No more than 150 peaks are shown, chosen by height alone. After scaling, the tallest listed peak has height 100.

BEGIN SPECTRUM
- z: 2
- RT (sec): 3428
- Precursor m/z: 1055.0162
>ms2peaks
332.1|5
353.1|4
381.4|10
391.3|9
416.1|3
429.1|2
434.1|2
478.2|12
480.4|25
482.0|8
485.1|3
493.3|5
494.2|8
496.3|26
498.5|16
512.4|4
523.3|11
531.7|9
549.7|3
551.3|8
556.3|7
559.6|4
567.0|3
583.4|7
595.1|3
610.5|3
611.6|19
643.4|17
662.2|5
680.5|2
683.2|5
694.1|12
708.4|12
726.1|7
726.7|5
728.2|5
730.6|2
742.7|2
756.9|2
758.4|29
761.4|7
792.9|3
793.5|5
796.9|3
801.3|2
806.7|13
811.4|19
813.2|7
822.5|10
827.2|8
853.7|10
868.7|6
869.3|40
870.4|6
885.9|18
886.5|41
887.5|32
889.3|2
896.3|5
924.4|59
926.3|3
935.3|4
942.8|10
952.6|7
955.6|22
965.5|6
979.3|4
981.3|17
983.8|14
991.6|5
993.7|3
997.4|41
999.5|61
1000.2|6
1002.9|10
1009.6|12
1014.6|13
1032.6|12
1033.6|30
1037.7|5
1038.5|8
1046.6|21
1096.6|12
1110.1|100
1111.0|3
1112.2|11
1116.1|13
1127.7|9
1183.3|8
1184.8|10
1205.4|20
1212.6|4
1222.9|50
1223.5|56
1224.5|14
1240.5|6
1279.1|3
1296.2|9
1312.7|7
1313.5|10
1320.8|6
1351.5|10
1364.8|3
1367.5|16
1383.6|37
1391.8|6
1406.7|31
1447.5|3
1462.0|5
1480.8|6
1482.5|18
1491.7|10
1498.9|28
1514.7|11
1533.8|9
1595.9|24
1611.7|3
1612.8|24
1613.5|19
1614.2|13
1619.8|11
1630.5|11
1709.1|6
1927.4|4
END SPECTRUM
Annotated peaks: 381.4 = y(3) +SM(+15.99)K, 496.3 = y(4) +D, 595.1 = y(5) +V, 758.4 = y(6) +Y, 886.5 = y(7) +Q, 999.5 = y(8) +I, 1312.7 = y(11) +EAL, 1383.6 = y(12) +A, 1498.9 = y(13) +D, 806.7 = y(14)^2+ +I, 498.5 = b(5), 611.6 = b(6) +I, 926.3 = b(9) +DAE, 997.4 = b(10) +A, 1223.5 = b(12) +LI, 1351.5 = b(13) +Q, 1514.7 = b(14) +Y, 478.2 = y(4)-H2O, 869.3 = y(7)-NH3, 1480.8 = y(13)-H2O, 480.4 = b(5)-H2O, 708.4 = b(7)-H2O, 979.3 = b(10)-H2O, 1595.9 = b(15)-H2O, 870.4 = y(7)-NH3 13C, 1224.5 = b(12) 13C
Interpretation: (-17.03)-QDTGIIDAEALIQYVDSM(+15.99)K
Confidence: strong, 90%
Not ruled out: none
Matched intensity: 35%
Cleavages seen: 12 of 18
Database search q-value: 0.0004
Source protein: Trifunctional nucleotide phosphoesterase protein YfkN (yfkN, A0A136WB94)
Location: 510-528
Observed mass: 2108.018 Da

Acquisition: The study covers Acetobacterium wieringae and Anaerotignum neopropionicum DSM 3847. Recorded for this sample: strain: Acetobacterium wieringae strain JM + Anaerotignum neopropionicum DSM 3847; material: cell pellet; treatment: carbon monoxide with 20 mM acetate; medium: basal medium with 1 mM formate, 0.1 g/L yeast extract, 20 mM acetate, CO/N2/CO2 (50:30:20) headspace; time: day 15; extract: SDS lysate, in-gel trypsin digest; fraction: gel slice 1. The proteins underwent trypsin digestion. Data were collected with CID fragmentation on LTQ Orbitrap. Fragment masses are of low resolution, good to about 0.5 m/z.